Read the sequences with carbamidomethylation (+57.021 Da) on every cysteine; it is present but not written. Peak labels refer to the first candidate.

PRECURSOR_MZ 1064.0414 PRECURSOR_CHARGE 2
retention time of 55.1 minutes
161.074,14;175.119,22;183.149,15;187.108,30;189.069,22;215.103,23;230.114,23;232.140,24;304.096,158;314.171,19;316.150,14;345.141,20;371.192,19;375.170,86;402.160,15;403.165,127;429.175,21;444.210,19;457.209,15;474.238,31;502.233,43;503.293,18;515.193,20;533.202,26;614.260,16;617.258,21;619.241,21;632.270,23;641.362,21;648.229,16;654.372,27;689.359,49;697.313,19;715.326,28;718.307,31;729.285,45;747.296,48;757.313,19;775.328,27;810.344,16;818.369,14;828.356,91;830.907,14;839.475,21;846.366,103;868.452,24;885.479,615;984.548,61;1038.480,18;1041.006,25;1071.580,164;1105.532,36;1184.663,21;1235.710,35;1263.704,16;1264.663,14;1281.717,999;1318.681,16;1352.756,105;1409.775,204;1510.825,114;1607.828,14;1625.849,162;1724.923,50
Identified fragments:
- y1, 175.12
- y2, 232.14
- y5, 503.29
- y7, 689.36
- y9, 885.48
- y10, 984.55
- y11, 1071.58
- y12, 1184.66
- y13, 1281.72
- y13^2, 641.36
- y14, 1352.76
- y15, 1409.78
- y16, 1510.83
- y17, 1625.85
- y18, 1724.92
- b2, 189.07
- b3, 304.10
- b4, 403.17
- b5, 502.23
- b6, 617.26
- b7, 718.31
- b8, 775.33
- b9, 846.37
- y9-NH3, 868.45
- y13-H2O, 1263.70
- y17-H2O, 1607.83
- b8-H2O, 757.31
- b9-H2O, 828.36
- a2, 161.07
- a4, 375.17
- a5, 474.24
- a9, 818.37
- SV internal, 187.11
- DV internal, 215.10
- TGA internal, 230.11
- DVV internal, 314.17
- VDT internal, 316.15
- DTGA internal, 345.14
Peptide call: GMDVVDTGAPISVPVGT(+27.99)GTLGR
How sure: 85%
Competing matches: -
Modified residues: formylation on T17; Elemental formula: C90H151N25O32S; Calculated mass: 2126.0678 Da; Precursor mass error: +0.2 ppm; Bonds covered: 16 of 21; Species: Synechocystis sp.

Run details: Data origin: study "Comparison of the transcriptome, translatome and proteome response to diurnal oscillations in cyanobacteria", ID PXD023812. The specimen is from Synechocystis sp. PCC 6803 substr. GT-I. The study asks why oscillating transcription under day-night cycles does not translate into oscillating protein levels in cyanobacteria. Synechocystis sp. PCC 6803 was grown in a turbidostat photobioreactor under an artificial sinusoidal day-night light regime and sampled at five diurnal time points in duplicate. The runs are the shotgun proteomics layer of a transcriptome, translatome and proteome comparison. Sample conditions: strain: PCC 6803 substrain GT-I; material: cells; medium: BG-11; setting: turbidostat photobioreactor, artificial day-night light regime, 7% CO2. The proteins were cleaved with trypsin. Spectra were acquired by HCD fragmentation; the instrument was Q Exactive HF.